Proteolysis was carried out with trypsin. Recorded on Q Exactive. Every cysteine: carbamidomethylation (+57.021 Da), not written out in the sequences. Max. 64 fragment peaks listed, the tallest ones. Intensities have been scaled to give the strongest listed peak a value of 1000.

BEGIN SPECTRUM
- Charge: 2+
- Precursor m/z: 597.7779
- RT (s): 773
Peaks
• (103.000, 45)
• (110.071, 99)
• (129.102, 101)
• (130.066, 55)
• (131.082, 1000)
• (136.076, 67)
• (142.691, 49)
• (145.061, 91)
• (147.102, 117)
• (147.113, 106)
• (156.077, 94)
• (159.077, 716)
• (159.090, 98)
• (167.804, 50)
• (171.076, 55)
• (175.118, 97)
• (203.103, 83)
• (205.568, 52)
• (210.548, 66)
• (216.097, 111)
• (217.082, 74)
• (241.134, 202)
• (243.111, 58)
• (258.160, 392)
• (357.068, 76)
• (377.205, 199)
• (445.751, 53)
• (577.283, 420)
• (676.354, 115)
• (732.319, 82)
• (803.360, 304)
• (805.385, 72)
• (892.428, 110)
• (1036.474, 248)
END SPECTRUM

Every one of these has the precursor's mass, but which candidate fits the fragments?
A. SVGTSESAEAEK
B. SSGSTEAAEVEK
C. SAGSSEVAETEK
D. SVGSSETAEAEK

C, SAGSSEVAETEK.

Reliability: very high
Marked peaks:
129.102 → y1-H2O
131.082 → a2
145.061 → int(GS)
147.113 → y1
159.077 → b2
216.097 → b3
217.082 → int(SE)
377.205 → y3
577.283 → y5
676.354 → y6
805.385 → y7
892.428 → y8
1036.474 → y10